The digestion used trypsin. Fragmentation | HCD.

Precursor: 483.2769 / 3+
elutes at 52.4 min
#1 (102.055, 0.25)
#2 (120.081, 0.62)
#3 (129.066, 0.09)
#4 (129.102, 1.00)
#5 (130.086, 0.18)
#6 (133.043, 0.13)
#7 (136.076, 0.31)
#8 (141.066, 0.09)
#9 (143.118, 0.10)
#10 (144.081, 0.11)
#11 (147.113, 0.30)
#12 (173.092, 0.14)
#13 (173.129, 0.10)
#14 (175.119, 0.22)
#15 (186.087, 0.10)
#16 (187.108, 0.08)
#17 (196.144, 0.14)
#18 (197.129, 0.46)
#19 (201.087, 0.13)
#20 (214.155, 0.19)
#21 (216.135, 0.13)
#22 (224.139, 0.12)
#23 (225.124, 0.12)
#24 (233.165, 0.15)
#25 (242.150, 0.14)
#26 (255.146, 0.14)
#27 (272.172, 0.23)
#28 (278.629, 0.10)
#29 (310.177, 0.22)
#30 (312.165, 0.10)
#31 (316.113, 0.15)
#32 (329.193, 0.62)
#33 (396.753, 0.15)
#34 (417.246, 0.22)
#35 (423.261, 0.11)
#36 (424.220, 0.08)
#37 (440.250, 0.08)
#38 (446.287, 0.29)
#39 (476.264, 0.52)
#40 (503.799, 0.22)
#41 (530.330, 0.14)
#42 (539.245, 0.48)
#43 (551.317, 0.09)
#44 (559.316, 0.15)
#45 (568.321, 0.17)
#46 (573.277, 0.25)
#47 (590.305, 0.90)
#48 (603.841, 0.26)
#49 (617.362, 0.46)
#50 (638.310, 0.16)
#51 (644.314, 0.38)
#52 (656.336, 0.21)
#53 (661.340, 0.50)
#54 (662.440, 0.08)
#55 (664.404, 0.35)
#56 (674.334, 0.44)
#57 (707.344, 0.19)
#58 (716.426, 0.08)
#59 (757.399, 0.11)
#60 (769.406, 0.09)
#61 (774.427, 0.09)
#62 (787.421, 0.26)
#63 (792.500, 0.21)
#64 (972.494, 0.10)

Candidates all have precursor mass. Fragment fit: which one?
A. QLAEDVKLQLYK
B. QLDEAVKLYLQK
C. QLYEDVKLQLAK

Option A.

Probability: 0.99
What each peak is: 147.113 (y1 +K) | 310.177 (y2 +Y) | 423.261 (y3 +L) | 551.317 (y4 +Q) | 664.404 (y5 +L) | 792.500 (y6 +K) | 396.753 (y6 2+) | 446.287 (y7 2+ +V) | 503.799 (y8 2+ +D) | 568.321 (y9 2+ +E) | 603.841 (y10 2+ +A) | 242.150 (b2 +QL) | 129.102 (y1-H2O) | 130.086 (y1-NH3) | 559.316 (y9-H2O 2+) | 224.139 (b2-H2O) | 225.124 (b2-NH3) | 424.220 (b4-H2O) | 539.245 (b5-H2O) | 638.310 (b6-H2O) | 440.250 (b8-H2O 2+) | 214.155 (a2) | 316.113 (internal AED) | 102.055 (imm(E)) | 136.076 (imm(Y))